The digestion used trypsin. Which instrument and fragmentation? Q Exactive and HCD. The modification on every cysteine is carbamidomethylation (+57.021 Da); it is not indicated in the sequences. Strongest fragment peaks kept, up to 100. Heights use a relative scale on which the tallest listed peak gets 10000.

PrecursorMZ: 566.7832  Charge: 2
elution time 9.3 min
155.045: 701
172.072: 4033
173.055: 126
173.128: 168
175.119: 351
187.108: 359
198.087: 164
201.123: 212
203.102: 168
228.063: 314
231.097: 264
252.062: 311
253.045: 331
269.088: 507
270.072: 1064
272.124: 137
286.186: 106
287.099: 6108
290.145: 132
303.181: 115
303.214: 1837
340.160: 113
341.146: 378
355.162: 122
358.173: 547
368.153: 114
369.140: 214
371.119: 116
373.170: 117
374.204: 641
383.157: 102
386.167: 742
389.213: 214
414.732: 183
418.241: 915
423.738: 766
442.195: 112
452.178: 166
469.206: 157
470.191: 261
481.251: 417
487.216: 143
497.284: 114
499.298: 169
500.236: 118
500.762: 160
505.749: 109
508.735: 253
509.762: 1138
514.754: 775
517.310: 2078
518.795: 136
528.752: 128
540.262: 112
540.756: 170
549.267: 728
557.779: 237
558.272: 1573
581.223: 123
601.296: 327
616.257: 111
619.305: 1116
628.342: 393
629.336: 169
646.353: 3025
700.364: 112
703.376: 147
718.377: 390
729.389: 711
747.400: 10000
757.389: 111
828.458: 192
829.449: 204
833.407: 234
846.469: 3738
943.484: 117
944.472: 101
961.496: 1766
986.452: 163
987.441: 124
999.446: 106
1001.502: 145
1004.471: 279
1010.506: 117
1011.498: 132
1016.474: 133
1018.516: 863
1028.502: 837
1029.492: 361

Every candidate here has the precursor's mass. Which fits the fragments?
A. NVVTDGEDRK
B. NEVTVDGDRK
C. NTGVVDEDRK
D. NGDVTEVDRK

Option D. b and y ions matched to peaks: 5 for A, 5 for B, 5 for C and 18 for D.

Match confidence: 0.99
Interpreted peaks: 155.045 is b2-NH3; 172.072 is b2; 173.055 is int(GD); 173.128 is int(VT-CO); 201.123 is int(VT); 203.102 is int(TE-CO); 231.097 is int(TE); 269.088 is b3-H2O; 270.072 is b3-NH3; 272.124 is int(GDV); 286.186 is y2-NH3; 287.099 is b3; 303.214 is y2; 358.173 is a4; 368.153 is b4-H2O; 369.140 is b4-NH3; 373.170 is int(GDVT); 374.204 is y6 2+; 386.167 is b4; 414.732 is y7-H2O 2+; 418.241 is y3; 423.738 is y7 2+; 469.206 is b5-H2O; 470.191 is b5-NH3; 481.251 is y8 2+; 487.216 is b5; 499.298 is y4-H2O; 500.762 is y9-H2O 2+; 509.762 is y9 2+; 517.310 is y4; 557.779 is precursor-H2O 2+; 558.272 is precursor-NH3 2+; 616.257 is b6; 628.342 is y5-H2O; 646.353 is y5; 729.389 is y6-H2O; 747.400 is y6; 828.458 is y7-H2O; 829.449 is y7-NH3; 846.469 is y7; 943.484 is y8-H2O; 944.472 is y8-NH3; 961.496 is y8; 986.452 is b9; 1018.516 is y9